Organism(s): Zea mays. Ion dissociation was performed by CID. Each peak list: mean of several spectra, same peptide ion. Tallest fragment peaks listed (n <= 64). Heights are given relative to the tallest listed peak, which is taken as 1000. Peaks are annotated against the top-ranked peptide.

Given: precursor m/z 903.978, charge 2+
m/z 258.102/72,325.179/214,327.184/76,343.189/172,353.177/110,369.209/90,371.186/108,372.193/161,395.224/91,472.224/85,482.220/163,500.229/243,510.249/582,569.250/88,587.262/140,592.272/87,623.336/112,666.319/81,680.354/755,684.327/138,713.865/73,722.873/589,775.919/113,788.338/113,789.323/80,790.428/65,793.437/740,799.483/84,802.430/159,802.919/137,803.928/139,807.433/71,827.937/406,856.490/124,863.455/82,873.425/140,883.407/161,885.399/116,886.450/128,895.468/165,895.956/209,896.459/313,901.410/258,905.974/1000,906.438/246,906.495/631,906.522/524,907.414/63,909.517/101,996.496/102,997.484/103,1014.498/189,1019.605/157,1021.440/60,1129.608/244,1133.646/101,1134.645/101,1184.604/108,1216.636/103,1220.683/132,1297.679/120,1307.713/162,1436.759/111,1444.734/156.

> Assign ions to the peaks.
{"y3": 395.224, "y4": 510.249, "y5": 623.336, "y6": 680.354, "y7": 793.437, "y8": 906.522, "y9": 1019.605, "y10": 1133.646, "y11": 1220.683, "y12": 1307.713, "y13": 1436.759, "y15^2": 803.928, "b3": 258.102, "b4": 371.186, "b5": 500.229, "b6": 587.262, "b8": 788.338, "b9": 901.410, "b10": 1014.498, "b12": 1184.604, "b13": 1297.679, "b4-H2O": 353.177, "b5-H2O": 482.220, "b6-H2O": 569.250, "b9-H2O": 883.407, "b10-H2O": 996.496, "b10-NH3": 997.484, "a4": 343.189, "a9": 873.425, "prec-NH3^2": 895.468, "prec-NH3^2 iso1": 895.956, "prec-NH3^2 iso2": 896.459, "y10 iso1": 1134.645}

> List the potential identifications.
EAGLESSNLILGIDFTK
Conf.: high, 99%
Other contenders: -

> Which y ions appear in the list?
y3, y4, y5, y6, y7, y8, y9, y10, y11, y12, y13 and y15.